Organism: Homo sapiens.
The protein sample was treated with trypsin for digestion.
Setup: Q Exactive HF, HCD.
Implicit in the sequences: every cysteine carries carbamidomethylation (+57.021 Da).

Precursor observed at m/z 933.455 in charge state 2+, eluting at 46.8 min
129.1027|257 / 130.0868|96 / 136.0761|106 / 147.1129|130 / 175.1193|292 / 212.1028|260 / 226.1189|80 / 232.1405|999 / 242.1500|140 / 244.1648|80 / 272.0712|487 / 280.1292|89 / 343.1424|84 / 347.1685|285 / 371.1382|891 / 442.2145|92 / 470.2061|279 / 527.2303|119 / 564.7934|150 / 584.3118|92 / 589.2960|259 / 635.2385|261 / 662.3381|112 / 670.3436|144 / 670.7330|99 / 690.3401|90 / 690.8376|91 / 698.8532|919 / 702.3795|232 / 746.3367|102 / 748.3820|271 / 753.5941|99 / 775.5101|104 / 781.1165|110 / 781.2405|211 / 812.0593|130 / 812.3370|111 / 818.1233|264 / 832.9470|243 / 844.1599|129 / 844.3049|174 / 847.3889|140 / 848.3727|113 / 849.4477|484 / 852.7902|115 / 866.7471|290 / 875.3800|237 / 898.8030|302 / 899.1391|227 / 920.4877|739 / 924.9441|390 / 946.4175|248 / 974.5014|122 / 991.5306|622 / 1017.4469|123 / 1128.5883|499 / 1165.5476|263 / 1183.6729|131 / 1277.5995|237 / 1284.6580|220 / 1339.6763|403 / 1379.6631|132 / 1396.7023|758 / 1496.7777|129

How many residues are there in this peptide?
17 residues long.

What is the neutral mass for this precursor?
The m/z less the proton mass (1.00728), all multiplied by 2, is 1864.895 Da.

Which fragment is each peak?
y1 +R: 175.12
y2 +G: 232.14
y3 +D: 347.17
y5 +LE: 589.30
y6 +L: 702.38
y7 +F: 849.45
y8 +A: 920.49
y9 +A: 991.53
y10 +H: 1128.59
y10++: 564.79
y12 +PN: 1339.68
y12++: 670.34
y13 +G: 1396.70
y13++: 698.85
y14++ +V: 748.38
b2 +[Gln->pyro-Glu]-QC: 272.07
b3 +V: 371.14
b4 +V: 470.21
b5 +G: 527.23
b8 +PNH: 875.38
b9 +A: 946.42
b10 +A: 1017.45
b12 +FL: 1277.60
y9-NH3: 974.50
y13-NH3: 1379.66
y13-NH3++: 690.34
a3: 343.14
a4: 442.21
a8: 847.39
p-NH3++: 924.94
internal-PN: 212.10
y13-NH3++ isotope: 690.84

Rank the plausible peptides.
[Gln->pyro-Glu]-QCVVGPNHAAFLLEDGR - 99%

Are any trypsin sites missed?
None were missed.

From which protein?
E3 ubiquitin-protein ligase UBR5 (UBR5, O95071), residues 50 to 66.